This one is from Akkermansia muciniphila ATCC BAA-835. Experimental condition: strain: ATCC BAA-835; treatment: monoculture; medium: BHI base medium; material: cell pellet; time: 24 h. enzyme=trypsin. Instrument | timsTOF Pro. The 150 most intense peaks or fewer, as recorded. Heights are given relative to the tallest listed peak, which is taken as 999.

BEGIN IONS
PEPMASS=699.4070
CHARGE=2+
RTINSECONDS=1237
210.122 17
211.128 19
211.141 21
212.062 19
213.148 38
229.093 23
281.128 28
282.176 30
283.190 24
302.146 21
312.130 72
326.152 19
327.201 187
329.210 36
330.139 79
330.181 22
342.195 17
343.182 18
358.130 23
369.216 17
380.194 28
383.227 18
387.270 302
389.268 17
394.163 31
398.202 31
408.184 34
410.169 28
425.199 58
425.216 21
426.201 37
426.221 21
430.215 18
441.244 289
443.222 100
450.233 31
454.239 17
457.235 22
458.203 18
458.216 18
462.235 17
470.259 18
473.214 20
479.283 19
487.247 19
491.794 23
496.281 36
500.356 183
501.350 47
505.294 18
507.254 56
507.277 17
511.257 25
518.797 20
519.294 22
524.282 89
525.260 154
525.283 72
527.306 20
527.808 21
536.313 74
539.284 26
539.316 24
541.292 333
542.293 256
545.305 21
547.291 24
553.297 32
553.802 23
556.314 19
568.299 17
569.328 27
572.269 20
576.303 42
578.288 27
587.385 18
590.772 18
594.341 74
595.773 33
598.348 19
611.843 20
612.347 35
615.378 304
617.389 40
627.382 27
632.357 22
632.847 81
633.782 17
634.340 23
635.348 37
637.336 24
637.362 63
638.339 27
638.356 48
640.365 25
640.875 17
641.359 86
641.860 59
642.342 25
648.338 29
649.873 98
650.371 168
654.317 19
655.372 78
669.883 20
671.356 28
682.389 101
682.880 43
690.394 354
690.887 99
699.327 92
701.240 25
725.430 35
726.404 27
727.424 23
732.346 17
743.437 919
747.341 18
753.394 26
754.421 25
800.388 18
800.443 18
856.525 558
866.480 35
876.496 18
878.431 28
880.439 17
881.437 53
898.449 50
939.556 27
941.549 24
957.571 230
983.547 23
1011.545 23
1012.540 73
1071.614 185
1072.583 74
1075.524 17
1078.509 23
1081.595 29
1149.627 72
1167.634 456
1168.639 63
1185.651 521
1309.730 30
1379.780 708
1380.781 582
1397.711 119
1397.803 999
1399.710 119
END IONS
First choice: VLNNTIQDILVR
Assignment confidence: 0.99
Mods: none
Molecular formula: C61H108N18O19
Precursor mass error: -3.1 ppm
Explained intensity: 57%
Bonds covered: 9 of 11
Protein's organism: Akkermansia muciniphila
Termini: one end was not made by the enzyme
Residues whose order the peaks leave open: L10-R12
Fragment ions:
y3 387.270
y4 500.356
y5 615.378
y6 743.437
y7 856.525
y8 957.571
y8++ 479.283
y9 1071.614
y9++ 536.313
y10 1185.651
y11++ 649.873
b3 327.201
b4 441.244
b6 655.372
b8 898.449
b9 1011.545
y5-NH3 598.348
y6-H2O 725.430
y6-NH3 726.404
y8-H2O 939.556
y9-H2O++ 527.306
y10-H2O 1167.634
y11-H2O++ 640.875
y11-NH3++ 641.359
b5-H2O 524.282
b5-NH3 525.260
b6-H2O 637.362
b6-NH3 638.356
b8-H2O 880.439
b8-NH3 881.437
a6 627.382
a9 983.547
p-H2O++ 690.394
p-NH3++ 690.887
p 1397.803
int NN 229.093
int NNT-H2O 312.130
int NNT 330.139
int LNNT 443.222
int IQDI 470.259
y9-H2O++ 13C 527.808
y11-NH3++ 13C 641.860
y10-H2O 13C 1168.639